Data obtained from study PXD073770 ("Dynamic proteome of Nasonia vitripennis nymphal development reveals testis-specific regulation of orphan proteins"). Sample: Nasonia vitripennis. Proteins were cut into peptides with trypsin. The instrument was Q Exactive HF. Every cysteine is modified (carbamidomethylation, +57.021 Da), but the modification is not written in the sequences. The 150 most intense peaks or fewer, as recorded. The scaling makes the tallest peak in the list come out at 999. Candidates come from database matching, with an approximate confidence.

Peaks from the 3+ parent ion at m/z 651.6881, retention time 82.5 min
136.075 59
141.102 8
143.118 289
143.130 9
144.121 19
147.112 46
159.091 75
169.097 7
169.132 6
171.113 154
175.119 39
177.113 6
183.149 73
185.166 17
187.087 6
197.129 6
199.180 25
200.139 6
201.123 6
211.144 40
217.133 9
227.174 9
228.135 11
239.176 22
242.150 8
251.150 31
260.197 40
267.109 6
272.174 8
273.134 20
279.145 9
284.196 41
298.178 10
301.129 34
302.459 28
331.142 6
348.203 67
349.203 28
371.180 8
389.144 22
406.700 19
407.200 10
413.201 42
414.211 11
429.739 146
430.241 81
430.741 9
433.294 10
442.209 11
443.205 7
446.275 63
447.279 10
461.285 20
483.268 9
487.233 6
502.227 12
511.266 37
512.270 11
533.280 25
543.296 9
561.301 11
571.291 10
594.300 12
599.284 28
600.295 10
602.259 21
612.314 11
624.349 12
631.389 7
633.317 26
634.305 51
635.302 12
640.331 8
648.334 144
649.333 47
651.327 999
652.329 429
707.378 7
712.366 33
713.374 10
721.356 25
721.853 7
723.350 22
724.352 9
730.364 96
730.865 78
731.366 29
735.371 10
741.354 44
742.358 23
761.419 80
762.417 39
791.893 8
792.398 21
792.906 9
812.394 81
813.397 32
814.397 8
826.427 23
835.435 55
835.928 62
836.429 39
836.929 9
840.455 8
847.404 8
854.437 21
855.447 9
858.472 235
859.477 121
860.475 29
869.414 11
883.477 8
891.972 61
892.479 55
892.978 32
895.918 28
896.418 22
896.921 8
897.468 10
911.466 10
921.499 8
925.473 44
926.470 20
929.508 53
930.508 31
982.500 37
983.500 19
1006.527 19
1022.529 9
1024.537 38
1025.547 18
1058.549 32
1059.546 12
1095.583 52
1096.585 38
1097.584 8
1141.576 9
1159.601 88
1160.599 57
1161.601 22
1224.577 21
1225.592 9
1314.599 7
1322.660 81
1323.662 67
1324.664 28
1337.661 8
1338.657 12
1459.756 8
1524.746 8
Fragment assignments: 147.112 = y1 +K, 260.197 = y2 +L, 446.275 = y3 +W, 561.301 = y4 +D, 648.334 = y5 +S, 761.419 = y6 +L, 858.472 = y7 +P, 429.739 = y7(2+), 929.508 = y8 +A, 1058.549 = y9 +E, 1159.601 = y10 +T, 1322.660 = y11 +Y, 730.364 = y12(2+) +H, 835.435 = y14(2+) +PL, 891.972 = y15(2+) +L, 171.113 = b2 +GI, 284.196 = b3 +L, 631.389 = b6 +PLH, 1024.537 = b9 +YTE, 1095.583 = b10 +A, 543.296 = y4-H2O, 840.455 = y7-H2O, 571.291 = y10-H2O(2+), 721.356 = y12-H2O(2+), 826.427 = y14-H2O(2+), 1006.527 = b9-H2O, 143.118 = a2, 141.102 = AP-CO internal, 169.097 = AP internal, 183.149 = LP-CO internal, 199.180 = IL-CO internal, 201.123 = LS internal, 211.144 = LP internal, 227.174 = IL internal, 251.150 = LH internal, 273.134 = HY-CO internal, 298.178 = PLS internal, 301.129 = HY internal, 348.203 = PLH internal, 389.144 = SDW internal, 413.201 = PLSD internal, 414.211 = LHY internal, 461.285 = LPLH internal, 502.227 = LSDW internal, 511.266 = PLHY internal, 599.284 = PLSDW internal, 612.314 = PLHYT internal, 712.366 = PLSDWL internal, 741.354 = PLHYTE internal, 136.075 = immonium Y, 159.091 = immonium W, 144.121 = a2 isotope, 349.203 = PLH internal isotope, 430.241 = y7(2+) isotope, 430.741 = y7(2+) 2nd isotope, 447.279 = y3 isotope, 512.270 = PLHY internal isotope, 649.333 = y5 isotope, 713.374 = PLSDWL internal isotope, 721.853 = y12-H2O(2+) isotope, 730.865 = y12(2+) isotope, 731.366 = y12(2+) 2nd isotope, 742.358 = PLHYTE internal isotope, 762.417 = y6 isotope, 859.477 = y7 isotope, 860.475 = y7 2nd isotope, 892.479 = y15(2+) isotope, 892.978 = y15(2+) 2nd isotope, 930.508 = y8 isotope, 1025.547 = b9 isotope, 1059.546 = y9 isotope, 1096.585 = b10 isotope, 1097.584 = b10 2nd isotope, 1160.599 = y10 isotope, 1161.601 = y10 2nd isotope, 1323.662 = y11 isotope, 1324.664 = y11 2nd isotope
Suggested sequence: GILPLHYTEAPLSDWLK - firm
Formula: C93H141N21O25 | Theoretical neutral mass: 1952.0407 Da | Precursor error: +0.9 ppm | Intensity explained: 58% | Bond coverage: 14 of 16 | Stretches of unproven order: G1-I2, P4-L5